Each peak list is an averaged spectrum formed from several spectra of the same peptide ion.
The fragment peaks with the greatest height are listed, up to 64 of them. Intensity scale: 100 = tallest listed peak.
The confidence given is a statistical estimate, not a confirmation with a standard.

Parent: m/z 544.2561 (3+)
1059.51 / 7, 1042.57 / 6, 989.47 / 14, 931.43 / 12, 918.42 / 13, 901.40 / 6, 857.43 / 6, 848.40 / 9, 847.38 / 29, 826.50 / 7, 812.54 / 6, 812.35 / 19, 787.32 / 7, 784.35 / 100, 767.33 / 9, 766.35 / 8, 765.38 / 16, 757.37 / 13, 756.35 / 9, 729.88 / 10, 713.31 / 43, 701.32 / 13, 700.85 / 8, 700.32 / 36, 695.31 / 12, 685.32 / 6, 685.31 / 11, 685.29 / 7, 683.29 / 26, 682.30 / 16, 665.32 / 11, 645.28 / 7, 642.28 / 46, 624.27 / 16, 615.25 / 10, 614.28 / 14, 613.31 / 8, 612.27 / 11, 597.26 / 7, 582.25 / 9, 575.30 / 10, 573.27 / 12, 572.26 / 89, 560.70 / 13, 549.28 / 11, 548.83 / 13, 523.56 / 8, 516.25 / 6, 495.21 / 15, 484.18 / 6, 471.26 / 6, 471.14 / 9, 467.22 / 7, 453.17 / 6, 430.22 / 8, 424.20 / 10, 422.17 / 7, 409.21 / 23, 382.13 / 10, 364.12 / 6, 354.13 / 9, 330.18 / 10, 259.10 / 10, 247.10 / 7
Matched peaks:
y3 409.21
y4 572.26
y5 700.32
y6 847.38
y6²⁺ 424.20
y7 918.42
y8 989.47
b3 382.13
b4 495.21
b5 642.28
b6 713.31
b7 784.35
b8 931.43
b9 1059.51
b11²⁺ 685.32
y5-H2O 682.30
y5-NH3 683.29
y7-NH3 901.40
b3-H2O 364.12
b5-H2O 624.27
b6-H2O 695.31
b7-H2O 766.35
a3 354.13
a4 467.22
a5 614.28
a7 756.35
y4+i 573.27
y5+i 701.32
y6+i 848.40
Candidates:
1. EDHLFAAFQYFDK | 0.99
Modified residues: none
Elemental formula: C78H103N17O22

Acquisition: The sample is from Zea mays. Fragmentation was done with CID.